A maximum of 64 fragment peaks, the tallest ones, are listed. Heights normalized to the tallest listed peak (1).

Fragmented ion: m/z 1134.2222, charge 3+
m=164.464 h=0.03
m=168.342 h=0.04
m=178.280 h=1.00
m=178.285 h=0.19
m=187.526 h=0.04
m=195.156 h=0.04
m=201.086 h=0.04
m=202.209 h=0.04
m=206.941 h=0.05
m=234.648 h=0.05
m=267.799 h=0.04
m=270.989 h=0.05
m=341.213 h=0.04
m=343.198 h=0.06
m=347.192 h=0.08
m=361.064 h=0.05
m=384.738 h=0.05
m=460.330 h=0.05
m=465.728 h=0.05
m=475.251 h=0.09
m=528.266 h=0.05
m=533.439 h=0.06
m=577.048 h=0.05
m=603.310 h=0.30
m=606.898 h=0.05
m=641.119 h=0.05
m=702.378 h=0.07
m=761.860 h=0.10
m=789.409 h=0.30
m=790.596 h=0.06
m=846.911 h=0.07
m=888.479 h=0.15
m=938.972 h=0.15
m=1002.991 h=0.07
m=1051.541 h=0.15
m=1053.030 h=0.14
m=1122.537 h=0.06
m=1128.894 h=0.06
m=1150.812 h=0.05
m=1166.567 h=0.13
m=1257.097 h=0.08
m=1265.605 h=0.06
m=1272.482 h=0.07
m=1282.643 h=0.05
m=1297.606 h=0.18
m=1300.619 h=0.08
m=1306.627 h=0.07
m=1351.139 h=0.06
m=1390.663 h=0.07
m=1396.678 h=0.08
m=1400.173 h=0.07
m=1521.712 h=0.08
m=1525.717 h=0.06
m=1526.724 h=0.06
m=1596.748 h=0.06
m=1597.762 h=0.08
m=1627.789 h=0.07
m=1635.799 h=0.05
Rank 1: AADLKPFYEEEEVLGLAEVMDYVSVQQAEK - very likely
Modified residues: none
Calculated monoisotopic mass: 3399.6432 Da
Share of listed intensity explained: 42%
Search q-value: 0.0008
Source protein: Adenine deaminase (adeC, P39761)
Taxon: Bacillus subtilis
Precursor neutral mass: 3399.645 Da
Ions assigned:
m=164.464 h=0.03 none
m=168.342 h=0.04 none
m=178.280 h=1.00 none
m=178.285 h=0.19 none
m=187.526 h=0.04 none
m=195.156 h=0.04 none
m=201.086 h=0.04 none
m=202.209 h=0.04 none
m=206.941 h=0.05 none
m=234.648 h=0.05 none
m=267.799 h=0.04 none
m=270.989 h=0.05 none
m=341.213 h=0.04 none
m=343.198 h=0.06 none
m=347.192 h=0.08 y(3)
m=361.064 h=0.05 none
m=384.738 h=0.05 none
m=460.330 h=0.05 none
m=465.728 h=0.05 none
m=475.251 h=0.09 y(4)
m=528.266 h=0.05 none
m=533.439 h=0.06 none
m=577.048 h=0.05 none
m=603.310 h=0.30 y(5)
m=606.898 h=0.05 none
m=641.119 h=0.05 none
m=702.378 h=0.07 y(6)
m=761.860 h=0.10 none
m=789.409 h=0.30 y(7)
m=790.596 h=0.06 none
m=846.911 h=0.07 y(15)-NH3(2+)
m=888.479 h=0.15 y(8)
m=938.972 h=0.15 none
m=1002.991 h=0.07 b(18)(2+)
m=1051.541 h=0.15 y(9)
m=1053.030 h=0.14 none
m=1122.537 h=0.06 none
m=1128.894 h=0.06 none
m=1150.812 h=0.05 none
m=1166.567 h=0.13 y(10)
m=1257.097 h=0.08 b(22)(2+)
m=1265.605 h=0.06 none
m=1272.482 h=0.07 none
m=1282.643 h=0.05 none
m=1297.606 h=0.18 y(11)
m=1300.619 h=0.08 none
m=1306.627 h=0.07 b(23)(2+)
m=1351.139 h=0.06 none
m=1390.663 h=0.07 b(25)-H2O(2+)
m=1396.678 h=0.08 y(12)
m=1400.173 h=0.07 none
m=1521.712 h=0.08 b(13)
m=1525.717 h=0.06 y(13)
m=1526.724 h=0.06 y(13)+i
m=1596.748 h=0.06 y(14)
m=1597.762 h=0.08 y(14)+i
m=1627.789 h=0.07 b(29)(2+)
m=1635.799 h=0.05 none

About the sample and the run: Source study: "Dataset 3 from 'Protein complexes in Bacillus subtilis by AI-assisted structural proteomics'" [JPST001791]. The sample was taken from Bacillus subtilis subsp. subtilis str. 168. Recorded for this sample: strain: 168; material: cells, soluble proteome; treatment: in-cell crosslinking with DSSO; extract: crosslinked peptides enriched by cation exchange and size exclusion chromatography. Cleavage enzyme: trypsin. The experiment used Orbitrap Fusion Lumos as its mass spectrometer.